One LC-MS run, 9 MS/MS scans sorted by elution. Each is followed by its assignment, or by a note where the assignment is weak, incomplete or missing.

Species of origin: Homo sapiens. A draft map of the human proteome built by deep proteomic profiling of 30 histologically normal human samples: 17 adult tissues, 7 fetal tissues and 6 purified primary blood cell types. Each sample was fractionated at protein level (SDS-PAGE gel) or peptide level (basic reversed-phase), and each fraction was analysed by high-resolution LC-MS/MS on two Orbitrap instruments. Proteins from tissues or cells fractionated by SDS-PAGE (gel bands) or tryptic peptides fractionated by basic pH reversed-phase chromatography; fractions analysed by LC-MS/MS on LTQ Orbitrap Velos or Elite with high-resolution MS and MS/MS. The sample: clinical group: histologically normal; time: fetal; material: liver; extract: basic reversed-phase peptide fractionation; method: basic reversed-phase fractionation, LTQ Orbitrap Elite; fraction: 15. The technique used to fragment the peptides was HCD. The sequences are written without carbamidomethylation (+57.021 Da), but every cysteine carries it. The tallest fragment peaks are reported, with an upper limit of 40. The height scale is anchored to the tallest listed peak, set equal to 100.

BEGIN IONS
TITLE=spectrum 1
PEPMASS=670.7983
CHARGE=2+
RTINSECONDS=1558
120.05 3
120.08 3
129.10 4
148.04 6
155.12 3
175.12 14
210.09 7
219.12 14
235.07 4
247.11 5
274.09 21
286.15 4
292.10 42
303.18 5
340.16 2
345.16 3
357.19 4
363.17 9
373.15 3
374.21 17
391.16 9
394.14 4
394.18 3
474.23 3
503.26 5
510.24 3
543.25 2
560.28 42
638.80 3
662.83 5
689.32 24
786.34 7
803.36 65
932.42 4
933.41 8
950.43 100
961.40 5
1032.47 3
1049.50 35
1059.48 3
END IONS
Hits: {"GSM(ox)VFNEGEAQR": "99%"}
Order taken from the database: G1-M3
Assigned peaks: 950.43 (y8+) | 803.36 (y7+) | 292.10 (b3+) | 560.28 (y5+) | 1049.50 (y9+) | 689.32 (y6+) | 274.09 (b3-H2O+) | 374.21 (y3+) | 175.12 (y1+) | 219.12 (M(ox)V-CO internal) | 391.16 (b4+) | 363.17 (a4+) | 933.41 (y8-NH3+) | 786.34 (y7-NH3+) | 303.18 (y2+) | 247.11 (M(ox)V internal) | 503.26 (y4+) | 235.07 (SM(ox) internal) | 286.15 (y2-NH3+) | 357.19 (y3-NH3+) | 932.42 (y8-H2O+) | 638.80 (prec-CH4SO++) | 474.23 (b5-CH4SO+) | 394.18 (M(ox)VF internal) | 1032.47 (y9-NH3+) | 373.15 (b4-H2O+) | 120.08 (immonium F) | 543.25 (y5-NH3+)

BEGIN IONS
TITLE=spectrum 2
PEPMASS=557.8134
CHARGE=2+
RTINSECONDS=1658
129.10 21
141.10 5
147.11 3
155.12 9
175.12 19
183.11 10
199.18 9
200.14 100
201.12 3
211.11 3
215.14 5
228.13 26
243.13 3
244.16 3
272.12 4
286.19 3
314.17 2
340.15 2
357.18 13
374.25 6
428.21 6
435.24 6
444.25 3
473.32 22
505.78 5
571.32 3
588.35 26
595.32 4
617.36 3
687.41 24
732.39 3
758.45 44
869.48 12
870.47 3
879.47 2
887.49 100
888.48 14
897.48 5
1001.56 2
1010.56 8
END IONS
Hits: {"NIEAVDVAKR": "99%"}
Order taken from the database: N1-I2, A8-K9
Assigned peaks: 200.14 (a2+) | 887.49 (y8+) | 758.45 (y7+) | 588.35 (y5+) | 228.13 (b2+) | 687.41 (y6+) | 473.32 (y4+) | 175.12 (y1+) | 357.18 (b3+) | 869.48 (y8-H2O+) | 374.25 (y3+) | 435.24 (y8-H2O++) | 428.21 (b4+) | 215.14 (IE-CO internal) | 870.47 (y8-NH3+) | 243.13 (IE internal) | 444.25 (y8++) | 286.19 (y2-NH3+) | 571.32 (y5-NH3+) | 211.11 (b2-NH3+) | 340.15 (b3-NH3+) | 314.17 (IEA internal)

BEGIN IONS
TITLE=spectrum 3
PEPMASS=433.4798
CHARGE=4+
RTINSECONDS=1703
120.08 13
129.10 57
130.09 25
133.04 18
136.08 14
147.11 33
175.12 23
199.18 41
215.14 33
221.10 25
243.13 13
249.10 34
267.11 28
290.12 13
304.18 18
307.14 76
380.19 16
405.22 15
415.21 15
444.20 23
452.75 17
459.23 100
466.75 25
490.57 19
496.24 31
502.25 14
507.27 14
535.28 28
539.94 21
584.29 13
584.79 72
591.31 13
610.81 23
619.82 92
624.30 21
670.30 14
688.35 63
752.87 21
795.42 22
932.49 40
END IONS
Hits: {"LLEHGLERLPEHCK": "99%"}
Order taken from the database: L6-L9, P10-E11
Assigned peaks: 459.23 (y11+++) | 619.82 (y10++) | 307.14 (y2+) | 688.35 (y11++) | 129.10 (y1-H2O+) | 199.18 (a2+) | 249.10 (EH-H2O internal) | 147.11 (y1+) | 215.14 (LE-CO internal) | 267.11 (EH internal) | 130.09 (y1-NH3+) | 610.81 (y10-H2O++) | 444.20 (y3+) | 752.87 (y12++) | 539.94 (y13+++) | 133.04 (immonium C(cam)) | 380.19 (LEH internal) | 670.30 (y5+) | 502.25 (y12+++) | 243.13 (LE internal) | 290.12 (y2-NH3+) | 591.31 (y9++)

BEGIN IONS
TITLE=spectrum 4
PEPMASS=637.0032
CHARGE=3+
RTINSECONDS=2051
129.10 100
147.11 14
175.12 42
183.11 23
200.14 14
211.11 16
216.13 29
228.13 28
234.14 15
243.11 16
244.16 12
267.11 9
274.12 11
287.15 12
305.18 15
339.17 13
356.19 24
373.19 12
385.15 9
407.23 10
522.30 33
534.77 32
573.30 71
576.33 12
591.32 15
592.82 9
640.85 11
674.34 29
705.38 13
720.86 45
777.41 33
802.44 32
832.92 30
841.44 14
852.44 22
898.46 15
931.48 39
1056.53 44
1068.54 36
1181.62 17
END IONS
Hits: {"LNQLCVLHEKTPVSDR": "99%"}
Order taken from the database: P12-D15
Assigned peaks: 573.30 (y5+) | 720.86 (y12++) | 175.12 (y1+) | 931.48 (y8+) | 1068.54 (y9+) | 777.41 (y13++) | 802.44 (y7+) | 534.77 (y9++) | 832.92 (y14-NH3++) | 674.34 (y6+) | 228.13 (b2+) | 356.19 (b3+) | 1181.62 (y10+) | 243.11 (NQ internal) | 211.11 (b2-NH3+) | 591.32 (y10++) | 898.46 (y15++) | 841.44 (y14++) | 200.14 (a2+) | 339.17 (b3-NH3+) | 287.15 (y5++) | 373.19 (LCV internal) | 274.12 (LC internal) | 640.85 (y11++) | 267.11 (HE internal)
Likely co-fragmented peptide: SKGFFEGTIASK, 2+, precursor 636.33. Ions: 147.11 (y1+) | 216.13 (b2+) | 234.14 (y2+) | 305.18 (y3+) | 576.33 (y6+) | 705.38 (y7+) | 852.44 (y8+) | 1056.53 (y10+)

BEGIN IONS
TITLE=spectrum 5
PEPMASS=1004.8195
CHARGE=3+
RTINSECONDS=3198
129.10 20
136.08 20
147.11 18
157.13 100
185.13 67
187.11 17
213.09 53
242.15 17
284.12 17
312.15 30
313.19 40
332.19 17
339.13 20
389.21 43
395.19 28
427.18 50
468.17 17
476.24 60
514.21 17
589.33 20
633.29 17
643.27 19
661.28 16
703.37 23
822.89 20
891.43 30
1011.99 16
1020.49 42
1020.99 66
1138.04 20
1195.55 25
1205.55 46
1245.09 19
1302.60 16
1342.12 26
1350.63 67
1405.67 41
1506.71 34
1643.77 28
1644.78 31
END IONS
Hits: {"ALQPDVDSFPEGIHTSIGEQGMNLSGGQK": "99%"}
Order taken from the database: A1-L2, P4-F9, P10-I13, S16-I17, G18-Q20, G21-M22, G27-Q28
Assigned peaks: 157.13 (a2+) | 1350.63 (y26++) | 185.13 (b2+) | 1020.99 (y20++ isotope) | 476.24 (y5+) | 213.09 (PD internal) | 427.18 (PDVD internal) | 1205.55 (y12+) | 389.21 (y4+) | 1020.49 (y20++) | 1405.67 (y14+) | 313.19 (b3+) | 1506.71 (b14+) | 1644.78 (y16+ isotope) | 891.43 (y9+) | 312.15 (PDV internal) | 1643.77 (y16+) | 1342.12 (y26-NH3++) | 703.37 (y7+) | 589.33 (y6+) | 129.10 (y1-H2O+) | 147.11 (y1+) | 514.21 (PDVDS internal) | 284.12 (PEG internal) | 242.15 (LQ internal) | 332.19 (y3+) | 661.28 (PDVDSF internal)

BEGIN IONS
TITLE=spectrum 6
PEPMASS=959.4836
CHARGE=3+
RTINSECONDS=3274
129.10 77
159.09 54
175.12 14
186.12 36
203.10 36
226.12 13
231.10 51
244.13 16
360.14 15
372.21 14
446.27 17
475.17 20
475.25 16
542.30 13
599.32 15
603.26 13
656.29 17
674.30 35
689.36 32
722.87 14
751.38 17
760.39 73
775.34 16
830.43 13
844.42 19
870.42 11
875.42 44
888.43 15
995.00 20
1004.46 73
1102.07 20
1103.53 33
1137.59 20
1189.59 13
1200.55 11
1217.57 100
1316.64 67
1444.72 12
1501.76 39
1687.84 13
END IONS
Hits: {"TEEDKATITSLWGKVNVEDAGGETLGR": "99%"}
Order taken from the database: T1-E2, T9-L11, G21-E23, T24-G26
Assigned peaks: 1217.57 (y12+) | 1004.46 (y10+) | 760.39 (y8+) | 1316.64 (y13+) | 159.09 (immonium W) | 231.10 (b2+) | 875.42 (y9+) | 1501.76 (y15+) | 203.10 (a2+) | 186.12 (GK internal) | 674.30 (b6+) | 1103.53 (y11+) | 689.36 (y7+) | 475.17 (b4+) | 1102.07 (y21++) | 995.00 (y19++) | 1137.59 (y22++) | 844.42 (y16++) | 656.29 (b6-H2O+) | 446.27 (y4+) | 751.38 (y15++) | 775.34 (b7+) | 244.13 (DK internal) | 360.14 (b3+) | 888.43 (b8+) | 722.87 (y14++) | 175.12 (y1+) | 603.26 (b5+) | 830.43 (b15++) | 1687.84 (y16+) | 1189.59 (b11+) | 870.42 (b8-H2O+) | 1200.55 (y12-NH3+)

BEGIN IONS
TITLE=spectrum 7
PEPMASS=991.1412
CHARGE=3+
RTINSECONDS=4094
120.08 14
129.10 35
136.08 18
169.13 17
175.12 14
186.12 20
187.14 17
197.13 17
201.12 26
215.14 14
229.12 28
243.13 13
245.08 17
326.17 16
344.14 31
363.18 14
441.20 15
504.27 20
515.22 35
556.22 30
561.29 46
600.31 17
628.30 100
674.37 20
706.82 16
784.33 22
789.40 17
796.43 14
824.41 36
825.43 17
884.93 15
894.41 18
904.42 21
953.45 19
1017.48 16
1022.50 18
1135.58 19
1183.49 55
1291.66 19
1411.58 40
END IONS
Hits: {"GRDGELPVEDDIDLSDVELDDLGKDEL": "90%"}
Order taken from the database: G1-E5, V8-L19, K24-L27
Assigned peaks: 628.30 (b6+) | 561.29 (y5+) | 515.22 (b5+) | 344.14 (VED internal) | 556.22 (PVEDD internal) | 904.42 (y8+) | 674.37 (y6+) | 504.27 (y4+) | 789.40 (y7+) | 600.31 (a6+) | 326.17 (PVE internal) | 441.20 (PVED internal) | 363.18 (b7++) | 243.13 (y2-H2O+)

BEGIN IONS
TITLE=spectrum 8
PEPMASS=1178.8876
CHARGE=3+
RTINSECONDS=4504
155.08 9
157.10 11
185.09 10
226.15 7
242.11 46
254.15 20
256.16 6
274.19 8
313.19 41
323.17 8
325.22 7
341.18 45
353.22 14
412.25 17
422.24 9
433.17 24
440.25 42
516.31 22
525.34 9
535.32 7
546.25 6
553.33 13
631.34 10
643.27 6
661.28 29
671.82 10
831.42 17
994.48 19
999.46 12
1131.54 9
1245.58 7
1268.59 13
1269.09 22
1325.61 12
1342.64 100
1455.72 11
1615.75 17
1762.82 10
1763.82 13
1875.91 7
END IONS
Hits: {"SPGVVISDDEPGYDLDLFCIPNHYAEDLERV": "99%"}
Order taken from the database: S1-P2, S7-E10, P11-D16, A25-E26, L28-E29, R30-V31
Assigned peaks: 1342.64 (y11+) | 242.11 (b3+) | 341.18 (b4+) | 440.25 (b5+) | 313.19 (a4+) | 661.28 (PGYDLD internal) | 433.17 (PGYD internal) | 1269.09 (y21++ isotope) | 516.31 (y4+) | 254.15 (PGV internal) | 994.48 (y8+) | 412.25 (a5+) | 831.42 (y7+) | 1615.75 (y13+) | 353.22 (PGVV internal) | 553.33 (b6+) | 1763.82 (y14+ isotope) | 1268.59 (y21++) | 999.46 (b10+) | 1325.61 (y11-NH3+) | 157.10 (a2+) | 1455.72 (y12+) | 1762.82 (y14+) | 671.82 (y11++) | 185.09 (b2+) | 631.34 (y5+) | 155.08 (PG internal) | 1131.54 (y9+) | 422.24 (b5-H2O+) | 525.34 (a6+) | 274.19 (y2+) | 323.17 (b4-H2O+) | 535.32 (b6-H2O+) | 1875.91 (y15+) | 1245.58 (y10+) | 546.25 (PGYDL internal) | 256.16 (GVV internal)

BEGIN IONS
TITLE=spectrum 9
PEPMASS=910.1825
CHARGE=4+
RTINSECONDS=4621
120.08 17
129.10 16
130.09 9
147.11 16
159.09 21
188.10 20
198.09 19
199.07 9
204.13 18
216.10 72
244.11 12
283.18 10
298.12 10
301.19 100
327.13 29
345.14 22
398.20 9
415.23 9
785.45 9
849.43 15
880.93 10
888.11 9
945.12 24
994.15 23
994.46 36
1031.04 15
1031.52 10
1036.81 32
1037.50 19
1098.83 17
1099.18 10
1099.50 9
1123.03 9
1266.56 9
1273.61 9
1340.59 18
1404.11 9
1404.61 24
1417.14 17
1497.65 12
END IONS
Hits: {"NTEWGAFGDDGALEDIRTEFDRELDLGSLNPGK": "60%"}
Assigned peaks: 301.19 (y3+) | 216.10 (b2+) | 327.13 (b3-H2O+) | 345.14 (b3+) | 159.09 (immonium W) | 188.10 (a2+) | 198.09 (b2-H2O+) | 204.13 (y2+) | 120.08 (immonium F) | 129.10 (y1-H2O+) | 147.11 (y1+) | 244.11 (WG internal) | 283.18 (y3-H2O+) | 199.07 (b2-NH3+) | 398.20 (y4-NH3+) | 415.23 (y4+) | 130.09 (y1-NH3+) | 785.45 (y8+)